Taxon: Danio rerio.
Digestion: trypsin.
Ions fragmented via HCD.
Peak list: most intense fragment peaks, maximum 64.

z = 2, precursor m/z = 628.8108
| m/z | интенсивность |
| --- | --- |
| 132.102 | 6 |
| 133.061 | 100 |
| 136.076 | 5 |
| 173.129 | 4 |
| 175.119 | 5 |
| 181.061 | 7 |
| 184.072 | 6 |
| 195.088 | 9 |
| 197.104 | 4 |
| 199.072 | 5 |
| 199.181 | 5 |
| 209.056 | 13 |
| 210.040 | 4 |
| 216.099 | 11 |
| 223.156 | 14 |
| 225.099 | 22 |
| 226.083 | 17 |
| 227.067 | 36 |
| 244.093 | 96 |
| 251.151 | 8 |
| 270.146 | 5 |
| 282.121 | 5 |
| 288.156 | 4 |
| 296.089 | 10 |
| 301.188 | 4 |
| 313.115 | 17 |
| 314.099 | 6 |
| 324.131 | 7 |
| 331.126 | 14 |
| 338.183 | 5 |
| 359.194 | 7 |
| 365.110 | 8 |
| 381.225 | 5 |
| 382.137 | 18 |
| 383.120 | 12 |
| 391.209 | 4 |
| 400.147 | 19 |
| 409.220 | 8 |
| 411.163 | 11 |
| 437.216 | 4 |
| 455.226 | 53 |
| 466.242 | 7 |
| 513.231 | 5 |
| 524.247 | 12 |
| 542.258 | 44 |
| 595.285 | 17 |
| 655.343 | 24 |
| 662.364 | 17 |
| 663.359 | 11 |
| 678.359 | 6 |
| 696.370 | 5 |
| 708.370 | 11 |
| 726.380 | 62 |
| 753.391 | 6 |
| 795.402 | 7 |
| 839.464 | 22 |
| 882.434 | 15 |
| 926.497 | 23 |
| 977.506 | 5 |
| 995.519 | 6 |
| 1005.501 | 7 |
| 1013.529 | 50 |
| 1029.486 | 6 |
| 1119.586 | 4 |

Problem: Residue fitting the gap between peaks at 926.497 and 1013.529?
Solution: The spacing of 87.032 matches serine (S), whose residue mass is 87.032.

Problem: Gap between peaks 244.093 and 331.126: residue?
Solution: Measured gap 87.033 versus residue mass 87.032: a match to serine (S).

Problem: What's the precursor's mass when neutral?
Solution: The value is 1255.607 Da, the product of (m/z − 1.00728) and 2.

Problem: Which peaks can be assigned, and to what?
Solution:
y1 +L: 132.102
y4 +HGE: 455.226
y5 +S: 542.258
y6 +L: 655.343
y7 +A: 726.380
y8 +I: 839.464
y9 +S: 926.497
y10 +S: 1013.529
b2 +DQ: 244.093
b3 +S: 331.126
y4-H2O: 437.216
y5-H2O: 524.247
y7-H2O: 708.370
y10-H2O: 995.519
b2-H2O: 226.083
b2-NH3: 227.067
b3-H2O: 313.115
b3-NH3: 314.099
b4-H2O: 400.147
b5-H2O: 513.231
a2: 216.099
internal-HG: 195.088
internal-SH-CO: 197.104
internal-SH: 225.099
internal-SSI-H2O: 270.146
internal-SHG: 282.121
internal-SSI: 288.156
internal-HGE: 324.131
internal-LSH: 338.183
internal-SSIA: 359.194
internal-ALSH: 409.220
internal-SHGE: 411.163

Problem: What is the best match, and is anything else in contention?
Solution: DQSSIALSHGEL
Estimated confidence: 0.99

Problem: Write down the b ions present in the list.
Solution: b2 and b3.